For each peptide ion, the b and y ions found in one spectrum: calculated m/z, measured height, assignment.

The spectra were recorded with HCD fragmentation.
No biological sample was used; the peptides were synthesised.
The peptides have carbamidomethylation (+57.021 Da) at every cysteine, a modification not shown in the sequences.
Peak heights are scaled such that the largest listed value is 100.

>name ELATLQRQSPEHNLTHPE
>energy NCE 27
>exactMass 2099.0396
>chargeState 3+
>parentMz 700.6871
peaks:
    148.0604 [1] (y1)
    243.1339 [16] (b2)
    245.1132 [100] (y2)
    314.1711 [4] (b3)
    382.1721 [5] (y3)
    415.2187 [3] (b4)
    424.2065 [10] (y7^2)
    470.7642 [1] (b8^2)
    483.2198 [3] (y4)
    514.2802 [1] (b9^2)
    537.2542 [8] (y9^2)
    580.7702 [2] (y10^2)
    596.3038 [8] (y5)
    695.8573 [6] (b12^2)
    710.3468 [8] (y6)
    722.8500 [4] (y12^2)
    752.8788 [7] (b13^2)
    786.8793 [10] (y13^2)
    809.4208 [7] (b14^2)
    843.4213 [13] (y14^2)
    847.4057 [5] (y7)
    859.9446 [10] (b15^2)
    893.9452 [20] (y15^2)
    928.4741 [31] (b16^2)
    929.4637 [49] (y16^2)
    940.5211 [2] (b8)
    986.0058 [2] (y17^2)
    1027.5531 [6] (b9)
    1073.5011 [5] (y9)
    1253.6484 [4] (b11)
$$$$

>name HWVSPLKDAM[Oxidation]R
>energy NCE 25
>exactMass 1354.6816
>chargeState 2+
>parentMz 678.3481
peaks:
    175.1190 [8] (y1)
    324.1455 [100] (b2)
    393.1915 [17] (y3)
    423.2139 [25] (b3)
    467.2448 [6] (y8^2)
    482.2560 [11] (b8^2)
    508.2184 [3] (y4)
    510.2459 [12] (b4)
    609.8186 [60] (y10^2)
    846.4502 [21] (y7)
    848.4777 [3] (b7)
    933.4822 [42] (y8)
    963.5047 [7] (b8)
    1032.5507 [93] (y9)
    1218.6300 [18] (y10)
$$$$

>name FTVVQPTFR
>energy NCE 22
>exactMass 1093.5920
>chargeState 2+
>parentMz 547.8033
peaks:
    175.1190 [2] (y1)
    249.1234 [44] (b2)
    322.1874 [1] (y2)
    324.6768 [6] (y5^2)
    348.1918 [23] (b3)
    374.2110 [5] (y6^2)
    423.2350 [2] (y3)
    423.7452 [24] (y7^2)
    447.2602 [27] (b4)
    474.2691 [10] (y8^2)
    520.2878 [100] (y4)
    575.3188 [20] (b5)
    648.3464 [89] (y5)
    672.3715 [1] (b6)
    747.4148 [96] (y6)
    773.4192 [1] (b7)
    846.4832 [83] (y7)
    947.5309 [11] (y8)
$$$$

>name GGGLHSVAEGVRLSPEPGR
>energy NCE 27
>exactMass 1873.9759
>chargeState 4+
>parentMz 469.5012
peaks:
    115.0502 [6] (b2)
    165.1002 [21] (y3^2)
    175.1190 [8] (y1)
    232.1404 [6] (y2)
    278.1479 [8] (y5^2)
    304.6612 [1] (b7^2)
    329.1932 [100] (y3)
    340.1797 [3] (b8^2)
    404.7010 [3] (b9^2)
    411.8948 [3] (b13^3)
    422.2146 [3] (b5)
    440.9055 [8] (b14^3)
    456.2528 [2] (y13^3)
    456.2565 [2] (y8^2)
    458.2358 [3] (y4)
    505.7907 [4] (y9^2)
    509.2467 [4] (b6)
    530.9498 [12] (y15^3)
    534.3015 [56] (y10^2)
    555.2885 [8] (y5)
    560.7965 [3] (b12^2)
    568.6444 [2] (y16^3)
    587.6516 [26] (y17^3)
    598.8228 [43] (y11^2)
    606.6588 [7] (y18^3)
    608.3151 [12] (b7)
    617.3386 [9] (b13^2)
    634.3413 [29] (y12^2)
    660.8546 [80] (b14^2)
    679.3522 [13] (b8)
    683.8755 [3] (y13^2)
    727.3915 [9] (y14^2)
    773.9023 [8] (b16^2)
    808.3948 [3] (b9)
$$$$